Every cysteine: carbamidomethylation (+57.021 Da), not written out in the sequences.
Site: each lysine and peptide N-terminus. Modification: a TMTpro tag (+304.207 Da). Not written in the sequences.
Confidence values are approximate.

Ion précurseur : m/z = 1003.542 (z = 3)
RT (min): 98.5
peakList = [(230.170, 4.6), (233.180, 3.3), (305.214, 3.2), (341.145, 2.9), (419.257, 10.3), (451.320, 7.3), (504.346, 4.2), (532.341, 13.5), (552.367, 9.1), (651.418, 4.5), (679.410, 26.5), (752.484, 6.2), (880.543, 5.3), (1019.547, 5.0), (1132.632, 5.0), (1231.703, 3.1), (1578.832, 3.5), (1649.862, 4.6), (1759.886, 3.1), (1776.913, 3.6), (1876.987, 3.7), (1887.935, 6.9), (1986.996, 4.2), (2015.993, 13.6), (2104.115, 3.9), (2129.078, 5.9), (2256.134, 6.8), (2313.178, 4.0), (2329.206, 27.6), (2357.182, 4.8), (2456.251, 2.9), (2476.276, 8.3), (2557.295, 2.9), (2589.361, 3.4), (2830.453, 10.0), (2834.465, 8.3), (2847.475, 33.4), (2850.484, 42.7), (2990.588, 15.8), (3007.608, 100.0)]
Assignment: unidentified
Precursor neutral mass: 3007.604 Da

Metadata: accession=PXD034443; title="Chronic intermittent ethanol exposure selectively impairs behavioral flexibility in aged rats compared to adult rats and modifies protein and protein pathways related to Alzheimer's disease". This sample is of Rattus norvegicus origin. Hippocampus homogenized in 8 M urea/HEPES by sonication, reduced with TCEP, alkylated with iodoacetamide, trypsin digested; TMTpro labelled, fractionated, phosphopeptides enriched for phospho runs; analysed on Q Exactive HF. Recorded for this sample: material: hippocampus; time: aged (70 weeks old at start); tmt mix: ethanol gavage and water gavage rats; fraction: 16. Enzyme used for proteolysis: trypsin. Data acquired on Q Exactive HF.